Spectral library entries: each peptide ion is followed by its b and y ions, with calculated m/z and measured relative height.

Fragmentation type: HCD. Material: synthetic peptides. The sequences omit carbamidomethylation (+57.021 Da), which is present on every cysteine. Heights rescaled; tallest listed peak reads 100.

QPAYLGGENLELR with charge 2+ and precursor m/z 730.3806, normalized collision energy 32
BEGIN PEAKS
175.119(12) "y1"
226.119(3) "b2"
288.203(19) "y2"
297.156(5) "b3"
417.246(5) "y3"
500.775(2) "y9++"
530.330(3) "y4"
644.373(9) "y5"
666.351(2) "y12++"
773.415(4) "y6"
830.437(16) "y7"
887.458(100) "y8"
1000.542(39) "y9"
1163.605(10) "y10"
1234.643(19) "y11"
END PEAKS

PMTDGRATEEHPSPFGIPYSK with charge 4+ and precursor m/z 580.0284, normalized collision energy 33
BEGIN PEAKS
147.113(21) "y1"
199.108(2) "y3++"
229.101(15) "b2"
234.145(31) "y2"
247.634(2) "y4++"
330.148(2) "b3"
397.208(8) "y3"
409.180(6) "b11+++"
445.175(12) "b4"
454.747(43) "y8++"
470.542(14) "b13+++"
480.216(2) "b9++"
494.261(100) "y4"
498.263(2) "y9++"
544.737(12) "b10++"
546.790(8) "y10++"
570.923(2) "b16+++"
607.345(2) "y5"
613.267(33) "b11++"
624.979(5) "y17+++"
661.793(2) "b12++"
664.366(22) "y6"
697.004(9) "y19+++"
705.309(17) "b13++"
740.685(11) "y20+++"
811.435(21) "y7"
830.404(2) "y15++"
855.881(24) "b16++"
908.488(47) "y8"
912.423(8) "b17++"
959.425(5) "b9"
995.520(10) "y9"
1088.468(29) "b10"
1092.572(7) "y10"
1225.527(6) "b11"
END PEAKS

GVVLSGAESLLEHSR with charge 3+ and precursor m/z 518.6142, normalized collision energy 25
BEGIN PEAKS
157.097(13) "b2"
175.119(1) "y1"
256.166(26) "b3"
262.151(3) "y2"
369.250(4) "b4"
399.210(4) "y3"
421.230(1) "y7++"
456.282(2) "b5"
485.751(3) "y8++"
521.270(3) "y9++"
528.253(7) "y4"
549.781(26) "y10++"
593.297(100) "y11++"
641.337(11) "y5"
649.839(77) "y12++"
690.362(5) "b14++"
699.373(59) "y13++"
754.421(3) "y6"
841.453(7) "y7"
970.495(3) "y8"
1185.586(3) "y11"
END PEAKS